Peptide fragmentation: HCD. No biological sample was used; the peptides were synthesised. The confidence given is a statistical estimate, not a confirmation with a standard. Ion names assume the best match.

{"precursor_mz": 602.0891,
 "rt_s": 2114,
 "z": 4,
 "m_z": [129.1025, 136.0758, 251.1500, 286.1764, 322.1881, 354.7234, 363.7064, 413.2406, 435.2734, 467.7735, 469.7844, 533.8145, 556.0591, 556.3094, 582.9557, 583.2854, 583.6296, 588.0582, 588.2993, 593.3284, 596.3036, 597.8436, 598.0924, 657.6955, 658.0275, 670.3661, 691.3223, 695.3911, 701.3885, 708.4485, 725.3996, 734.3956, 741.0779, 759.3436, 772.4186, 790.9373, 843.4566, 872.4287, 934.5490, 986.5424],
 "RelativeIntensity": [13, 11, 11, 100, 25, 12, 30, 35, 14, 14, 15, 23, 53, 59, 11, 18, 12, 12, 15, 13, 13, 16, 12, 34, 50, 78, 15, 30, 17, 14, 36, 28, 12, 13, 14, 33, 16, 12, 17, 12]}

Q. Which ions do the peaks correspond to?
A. 701.3885 (y_6), 772.4186 (y_7), 843.4566 (y_8), 670.3661 (y_13²⁺), 734.3956 (y_14²⁺), 790.9373 (y_15²⁺), 657.6955 (y_19³⁺), 695.3911 (y_20³⁺), 741.0779 (y_21³⁺), 556.0591 (y_21⁴⁺), 322.1881 (b_3), 435.2734 (b_4), 363.7064 (b_7²⁺), 413.2406 (b_8²⁺), 469.7844 (b_9²⁺), 533.8145 (b_10²⁺), 725.3996 (b_14²⁺), 129.1025 (y_1-H2O), 286.1764 (b_6-H2O²⁺), 251.1500 (LH internal), 556.3094 (y_21⁴⁺+i), 658.0275 (y_19³⁺+i)

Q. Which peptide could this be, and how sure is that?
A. ALHIPGHVIQPSQALAAGFHRGK 99%